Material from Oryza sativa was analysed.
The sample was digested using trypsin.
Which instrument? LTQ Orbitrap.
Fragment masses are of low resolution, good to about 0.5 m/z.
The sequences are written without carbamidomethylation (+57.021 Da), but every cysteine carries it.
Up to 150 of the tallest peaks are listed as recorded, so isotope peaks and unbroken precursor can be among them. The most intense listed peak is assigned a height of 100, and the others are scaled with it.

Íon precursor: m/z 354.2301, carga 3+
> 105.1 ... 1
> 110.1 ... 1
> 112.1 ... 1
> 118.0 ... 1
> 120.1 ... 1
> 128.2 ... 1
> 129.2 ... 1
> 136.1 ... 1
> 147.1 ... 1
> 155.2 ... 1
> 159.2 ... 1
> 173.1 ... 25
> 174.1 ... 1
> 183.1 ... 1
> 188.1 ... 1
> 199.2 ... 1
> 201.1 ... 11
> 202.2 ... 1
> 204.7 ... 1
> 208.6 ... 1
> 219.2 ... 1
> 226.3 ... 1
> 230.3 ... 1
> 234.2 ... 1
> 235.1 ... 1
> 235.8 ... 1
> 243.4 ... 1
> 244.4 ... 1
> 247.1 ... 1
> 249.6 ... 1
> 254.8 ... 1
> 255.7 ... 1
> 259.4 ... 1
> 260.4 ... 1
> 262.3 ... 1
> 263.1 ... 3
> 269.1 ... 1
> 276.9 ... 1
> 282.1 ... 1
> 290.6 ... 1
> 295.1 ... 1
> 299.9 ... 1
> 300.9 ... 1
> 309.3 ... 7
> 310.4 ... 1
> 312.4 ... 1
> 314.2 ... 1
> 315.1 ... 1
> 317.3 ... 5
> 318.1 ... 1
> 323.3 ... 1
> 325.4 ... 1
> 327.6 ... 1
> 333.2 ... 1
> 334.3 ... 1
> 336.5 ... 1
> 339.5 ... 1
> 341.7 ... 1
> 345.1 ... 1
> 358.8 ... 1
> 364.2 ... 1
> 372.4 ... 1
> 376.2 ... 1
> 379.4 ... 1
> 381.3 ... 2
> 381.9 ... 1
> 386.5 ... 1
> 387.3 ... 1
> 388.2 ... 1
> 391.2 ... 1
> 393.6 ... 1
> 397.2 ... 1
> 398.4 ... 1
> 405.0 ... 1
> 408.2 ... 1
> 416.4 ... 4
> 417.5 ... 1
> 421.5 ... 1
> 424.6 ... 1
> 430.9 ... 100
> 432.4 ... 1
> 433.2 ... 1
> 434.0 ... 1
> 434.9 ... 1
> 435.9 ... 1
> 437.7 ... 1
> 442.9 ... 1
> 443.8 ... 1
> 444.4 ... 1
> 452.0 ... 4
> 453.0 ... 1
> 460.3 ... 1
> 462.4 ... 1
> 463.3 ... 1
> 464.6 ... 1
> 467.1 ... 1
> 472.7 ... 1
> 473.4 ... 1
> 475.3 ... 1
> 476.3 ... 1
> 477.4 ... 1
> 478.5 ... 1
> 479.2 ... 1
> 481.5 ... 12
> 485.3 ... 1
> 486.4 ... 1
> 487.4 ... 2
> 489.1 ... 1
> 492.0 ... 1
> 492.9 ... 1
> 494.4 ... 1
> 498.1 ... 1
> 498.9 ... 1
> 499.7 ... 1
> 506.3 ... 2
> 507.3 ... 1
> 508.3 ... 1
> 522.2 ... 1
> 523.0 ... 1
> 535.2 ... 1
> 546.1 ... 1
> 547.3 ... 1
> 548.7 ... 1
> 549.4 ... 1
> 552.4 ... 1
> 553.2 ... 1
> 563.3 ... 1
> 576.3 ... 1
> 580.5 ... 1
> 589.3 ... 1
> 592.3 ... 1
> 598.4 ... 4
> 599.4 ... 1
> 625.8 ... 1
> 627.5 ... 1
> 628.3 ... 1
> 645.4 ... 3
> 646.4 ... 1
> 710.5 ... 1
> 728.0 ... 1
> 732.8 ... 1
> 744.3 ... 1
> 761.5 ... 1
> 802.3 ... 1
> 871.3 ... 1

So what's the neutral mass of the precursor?
A neutral mass of 1059.668 Da follows from (m/z − 1.00728) × 3.

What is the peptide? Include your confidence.
SIVYLLKPK (confidence 99%)

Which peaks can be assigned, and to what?
y5 (598.4); y6++ (381.3); y7++ (430.9); b2 (201.1); a2 (173.1); y5 M+1 (599.4)

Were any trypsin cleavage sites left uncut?
No missed sites.

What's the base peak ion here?
mz=430.9; ion=y7++; description=the last 7 residues (VYLLKPK), charge 2+